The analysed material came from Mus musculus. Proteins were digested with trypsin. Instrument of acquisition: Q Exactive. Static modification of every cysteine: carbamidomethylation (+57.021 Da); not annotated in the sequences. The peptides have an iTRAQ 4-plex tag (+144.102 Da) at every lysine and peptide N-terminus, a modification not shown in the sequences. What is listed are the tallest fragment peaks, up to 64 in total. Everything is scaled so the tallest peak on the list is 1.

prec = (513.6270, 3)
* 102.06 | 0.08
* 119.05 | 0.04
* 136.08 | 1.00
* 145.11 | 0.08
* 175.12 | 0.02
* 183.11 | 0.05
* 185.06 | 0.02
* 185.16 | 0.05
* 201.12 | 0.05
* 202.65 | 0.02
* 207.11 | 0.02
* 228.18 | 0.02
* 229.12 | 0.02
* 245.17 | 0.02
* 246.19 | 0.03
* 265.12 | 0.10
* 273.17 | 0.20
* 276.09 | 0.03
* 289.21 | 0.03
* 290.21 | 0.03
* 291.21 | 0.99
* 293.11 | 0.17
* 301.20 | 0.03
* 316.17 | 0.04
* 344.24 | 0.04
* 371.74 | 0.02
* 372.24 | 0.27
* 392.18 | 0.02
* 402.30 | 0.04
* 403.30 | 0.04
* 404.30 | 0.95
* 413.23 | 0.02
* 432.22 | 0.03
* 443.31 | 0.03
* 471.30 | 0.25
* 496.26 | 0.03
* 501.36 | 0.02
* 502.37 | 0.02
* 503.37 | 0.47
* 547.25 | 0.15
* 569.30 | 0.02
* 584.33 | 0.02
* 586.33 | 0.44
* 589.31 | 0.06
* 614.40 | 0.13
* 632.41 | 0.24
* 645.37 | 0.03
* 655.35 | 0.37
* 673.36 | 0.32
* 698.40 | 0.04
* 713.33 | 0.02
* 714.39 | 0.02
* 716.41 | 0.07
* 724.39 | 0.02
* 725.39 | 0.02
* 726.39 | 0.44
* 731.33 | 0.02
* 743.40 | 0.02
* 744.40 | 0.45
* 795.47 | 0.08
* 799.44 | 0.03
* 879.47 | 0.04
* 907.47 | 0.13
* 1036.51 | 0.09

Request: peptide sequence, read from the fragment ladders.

A precursor at m/z 513.6270 with charge 3+ means a neutral mass of 1537.859 Da.

The y ions, taken from the C-terminus, build up from water plus a proton (19.018):
y1 291.21: +272.19 = K(+144.10)
y2 404.30: +113.09 = L/I
y3 503.37: +99.07 = V
y4 632.41: +129.04 = E
y5 795.47: +163.06 = Y
What is left from the last y ion to MH+: 743.40 = an unassigned stretch

Here is the b series, read from the N-terminus and starting from a proton (1.007):
b1 273.17: +272.16 = Q with the terminal +144.10
b2 372.24: +99.07 = V
b3 471.30: +99.06 = V
b4 586.33: +115.03 = D
b5 673.36: +87.03 = S
b6 744.40: +71.04 = A
b7 907.47: +163.07 = Y
b8 1036.51: +129.04 = E
From the last b ion to the whole peptide (MH+, less water): 484.35 = an unassigned stretch

The matching sequence is QVVDSAYEVIK, which has a calculated mass of 1537.860 Da. The masses do not tell L from I, so that choice is not read from the ladders.

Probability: 0.99
Fragment assignments:
mz,ion
102.06,Imm-E
136.08,Imm-Y
145.11,whole tag
201.12,int EV-CO
202.65,y2(2+)
229.12,int EV
245.17,a1
265.12,int YE-CO
273.17,b1
291.21,y1
293.11,int YE
344.24,a2
372.24,b2
392.18,int YEV
404.30,y2
443.31,a3
471.30,b3
503.37,y3
569.30,b4-NH3
584.33,y9(2+)
586.33,b4
614.40,y4-H2O
632.41,y4
645.37,a5
655.35,b5-H2O
673.36,b5
716.41,a6
726.39,b6-H2O
744.40,b6
795.47,y5
879.47,a7
907.47,b7
1036.51,b8